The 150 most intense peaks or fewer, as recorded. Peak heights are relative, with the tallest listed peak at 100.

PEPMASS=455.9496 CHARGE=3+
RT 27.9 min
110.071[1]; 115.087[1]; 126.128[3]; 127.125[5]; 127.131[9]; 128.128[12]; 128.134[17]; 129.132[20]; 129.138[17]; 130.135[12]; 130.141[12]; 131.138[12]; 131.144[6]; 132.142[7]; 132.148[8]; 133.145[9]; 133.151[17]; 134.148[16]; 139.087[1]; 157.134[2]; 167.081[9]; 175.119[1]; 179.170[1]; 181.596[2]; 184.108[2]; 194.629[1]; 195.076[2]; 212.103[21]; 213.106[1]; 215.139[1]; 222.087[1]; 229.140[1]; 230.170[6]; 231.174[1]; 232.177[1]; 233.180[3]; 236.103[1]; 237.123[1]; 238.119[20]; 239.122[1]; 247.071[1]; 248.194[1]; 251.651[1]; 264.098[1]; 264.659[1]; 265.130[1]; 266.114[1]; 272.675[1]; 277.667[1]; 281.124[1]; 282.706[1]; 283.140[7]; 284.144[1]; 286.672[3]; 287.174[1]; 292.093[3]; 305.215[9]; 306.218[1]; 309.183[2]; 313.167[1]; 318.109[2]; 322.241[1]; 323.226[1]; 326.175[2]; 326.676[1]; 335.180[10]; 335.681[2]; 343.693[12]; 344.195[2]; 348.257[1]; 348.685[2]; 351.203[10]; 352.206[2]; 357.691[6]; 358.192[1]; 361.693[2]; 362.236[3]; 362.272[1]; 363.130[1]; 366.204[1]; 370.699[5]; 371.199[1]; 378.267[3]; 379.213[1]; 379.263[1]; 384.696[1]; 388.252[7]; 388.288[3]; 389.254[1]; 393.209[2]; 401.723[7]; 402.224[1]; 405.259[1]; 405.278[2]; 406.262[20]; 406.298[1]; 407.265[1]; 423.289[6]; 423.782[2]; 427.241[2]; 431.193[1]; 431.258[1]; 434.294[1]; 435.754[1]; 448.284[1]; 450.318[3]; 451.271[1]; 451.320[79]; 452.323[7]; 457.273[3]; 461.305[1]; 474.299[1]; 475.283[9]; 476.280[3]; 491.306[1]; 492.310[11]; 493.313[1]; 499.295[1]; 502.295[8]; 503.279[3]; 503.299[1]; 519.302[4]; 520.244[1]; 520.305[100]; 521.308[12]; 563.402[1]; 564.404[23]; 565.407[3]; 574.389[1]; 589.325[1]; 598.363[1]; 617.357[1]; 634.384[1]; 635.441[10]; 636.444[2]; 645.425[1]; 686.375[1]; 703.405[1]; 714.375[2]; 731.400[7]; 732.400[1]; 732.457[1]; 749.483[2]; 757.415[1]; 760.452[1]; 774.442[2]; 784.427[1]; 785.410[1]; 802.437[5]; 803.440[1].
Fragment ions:
reporter ion: 126.128
reporter ion: 127.125
reporter ion: 127.131
reporter ion: 128.128
reporter ion: 128.134
reporter ion: 129.132
reporter ion: 129.138
reporter ion: 130.135
reporter ion: 130.141
reporter ion: 131.138
reporter ion: 131.144
reporter ion: 132.142
reporter ion: 132.148
reporter ion: 133.145
reporter ion: 133.151
reporter ion: 134.148
NP-CO internal: 184.108
NP internal: 212.103
NP internal M+1: 213.106
y2²⁺: 282.706
PNA internal: 283.140
PNA internal M+1: 284.144
intact tag: 305.215
intact tag M+1: 306.218
a1: 378.267
b1: 406.262
b1 M+1: 407.265
y1-NH3: 434.294
y1: 451.320
y1 M+1: 452.323
a2: 492.310
a2 M+1: 493.313
b2-H2O: 502.295
b2-NH3: 503.279
b2-H2O M+1: 503.299
b2: 520.305
b2 M+1: 521.308
y2: 564.404
y2 M+1: 565.407
b3: 617.357
y3: 635.441
y3 M+1: 636.444
a4: 703.405
b4-NH3: 714.375
b4: 731.400
b4 M+1: 732.400
y4-NH3: 732.457
y4: 749.483
a5: 774.442
b5-H2O: 784.427
b5-NH3: 785.410
b5: 802.437
b5 M+1: 803.440
Sequences that fit:
1) (tmtpro)-TNPNAIK(tmtpro) - 99%
Modified residues: a TMTpro tag on the N-terminus and a TMTpro tag on K7
Molecular formula: C48[13C]14H106N12[15N]4O17
Theoretical neutral mass: 1364.8273 Da
Share of listed intensity explained: 71%
Backbone bonds with an ion: 6 of 6
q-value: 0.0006
Precursor neutral mass: 1364.827 Da

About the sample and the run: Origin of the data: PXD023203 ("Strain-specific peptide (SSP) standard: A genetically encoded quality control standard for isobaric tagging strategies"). The sample is from Mus musculus. A TMTpro 16-plex reference sample built from liver proteomes of eight genetically divergent mouse strains serves as a standard to measure reporter-ion interference, using peptides carrying strain-specific missense variants. The same mixed standard was injected in triplicate with three acquisition methods (high-resolution MS2, SPS-MS3, real-time-search MS3), each with and without FAIMS ion mobility. Experimental condition: material: liver; mixed channels: liver from 8 mouse strains (129S1/SvImJ, A/J, C57BL/6J, CAST/EiJ, NOD/ShiLtJ, NZO/HlLtJ, PWK/PhJ, WSB/EiJ). The digestion used trypsin. Instrument and fragmentation method: Orbitrap Eclipse, HCD.